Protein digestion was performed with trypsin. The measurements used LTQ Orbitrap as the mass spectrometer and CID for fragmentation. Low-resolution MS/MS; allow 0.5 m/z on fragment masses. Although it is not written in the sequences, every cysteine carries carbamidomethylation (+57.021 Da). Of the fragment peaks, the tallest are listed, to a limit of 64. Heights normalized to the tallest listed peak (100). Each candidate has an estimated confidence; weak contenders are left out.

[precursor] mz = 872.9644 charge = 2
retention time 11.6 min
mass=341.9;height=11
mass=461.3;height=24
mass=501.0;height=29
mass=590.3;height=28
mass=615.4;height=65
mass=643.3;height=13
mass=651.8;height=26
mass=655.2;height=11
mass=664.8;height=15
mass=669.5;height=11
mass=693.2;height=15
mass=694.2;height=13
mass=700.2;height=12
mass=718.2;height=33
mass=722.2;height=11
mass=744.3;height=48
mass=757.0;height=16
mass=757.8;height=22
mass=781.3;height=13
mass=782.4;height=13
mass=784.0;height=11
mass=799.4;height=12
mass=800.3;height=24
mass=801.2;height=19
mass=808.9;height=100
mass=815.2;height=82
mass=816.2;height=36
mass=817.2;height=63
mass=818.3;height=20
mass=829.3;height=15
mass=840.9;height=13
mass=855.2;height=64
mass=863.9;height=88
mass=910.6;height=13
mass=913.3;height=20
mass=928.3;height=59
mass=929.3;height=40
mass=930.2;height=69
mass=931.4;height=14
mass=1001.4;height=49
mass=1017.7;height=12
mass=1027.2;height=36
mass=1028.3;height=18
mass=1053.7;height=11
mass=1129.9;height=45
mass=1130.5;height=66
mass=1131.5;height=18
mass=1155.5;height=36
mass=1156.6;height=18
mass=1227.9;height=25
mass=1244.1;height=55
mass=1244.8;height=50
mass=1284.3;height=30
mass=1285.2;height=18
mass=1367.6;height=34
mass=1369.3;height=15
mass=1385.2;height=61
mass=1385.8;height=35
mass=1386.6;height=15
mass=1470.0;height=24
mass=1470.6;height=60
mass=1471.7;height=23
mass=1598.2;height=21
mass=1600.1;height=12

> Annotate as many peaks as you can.
* 501.0 = y4
* 615.4 = y5 +N
* 744.3 = y6 +E
* 815.2 = y7 +A
* 928.3 = y8 +I
* 1027.2 = y9 +V
* 1155.5 = y10 +Q
* 1284.3 = y11 +E
* 1385.8 = y12 +T
* 693.2 = y12++
* 829.3 = y15++ +GSK
* 461.3 = b5
* 590.3 = b6 +E
* 718.2 = b7 +Q
* 817.2 = b8 +V
* 930.2 = b9 +I
* 1001.4 = b10 +A
* 1130.5 = b11 +E
* 1470.6 = b14 +NPE
* 341.9 = b4-H2O
* 700.2 = b7-H2O
* 913.3 = b9-NH3
* 863.9 = prec-H2O++
* 816.2 = y7 iso1
* 818.3 = b8 iso1
* 929.3 = y8 iso1
* 1028.3 = y9 iso1
* 1131.5 = b11 iso1
* 1156.6 = y10 iso1
* 1285.2 = y11 iso1
* 1471.7 = b14 iso1

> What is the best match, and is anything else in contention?
SGSKTEQVIAENPEKK [high, 99%]

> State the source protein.
6-phosphogluconate dehydrogenase, decarboxylating (C8U37_10721, A0A2T5ILF1), residues 35 to 50.